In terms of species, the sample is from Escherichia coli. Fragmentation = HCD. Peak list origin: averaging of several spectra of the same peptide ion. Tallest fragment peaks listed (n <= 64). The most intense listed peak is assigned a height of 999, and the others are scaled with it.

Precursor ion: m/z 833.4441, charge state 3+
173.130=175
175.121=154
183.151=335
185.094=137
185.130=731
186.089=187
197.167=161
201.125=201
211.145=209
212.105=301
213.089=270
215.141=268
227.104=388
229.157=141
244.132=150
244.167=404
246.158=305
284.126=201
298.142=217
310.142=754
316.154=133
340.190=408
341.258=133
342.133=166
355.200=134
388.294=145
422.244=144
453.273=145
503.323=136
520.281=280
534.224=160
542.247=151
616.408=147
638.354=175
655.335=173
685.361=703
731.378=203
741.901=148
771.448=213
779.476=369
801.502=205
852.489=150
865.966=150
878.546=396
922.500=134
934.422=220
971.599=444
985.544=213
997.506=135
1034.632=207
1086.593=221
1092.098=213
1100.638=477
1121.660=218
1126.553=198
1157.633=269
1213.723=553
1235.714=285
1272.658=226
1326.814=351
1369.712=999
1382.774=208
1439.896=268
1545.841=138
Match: LSDPELLGQYFNSGVVYLDLKK - 0.99
Molecular formula: C116H180N26O35
Calculated monoisotopic mass: 2497.3104 Da
Intensity explained: 29%
Source protein: Lipopolysaccharide 1,2-glucosyltransferase (waaJ, P27129)
Taxon: Escherichia coli
Assignments: {"173.130": "a2", "201.125": "b2", "244.132": "int. SGV", "298.142": "b3-H2O", "316.154": "b3", "340.190": "int. PEL", "342.133": "int. DPE", "388.294": "y3", "453.273": "int. PELL", "503.323": "y4", "542.247": "b5", "616.408": "y5", "638.354": "int. PELLGQ", "655.335": "b6", "779.476": "y6", "865.966": "y15^2+", "878.546": "y7", "922.500": "y16^2+", "1034.632": "y9", "1092.098": "y19^2+", "1121.660": "y10", "1235.714": "y11", "1382.774": "y12", "1545.841": "y13"}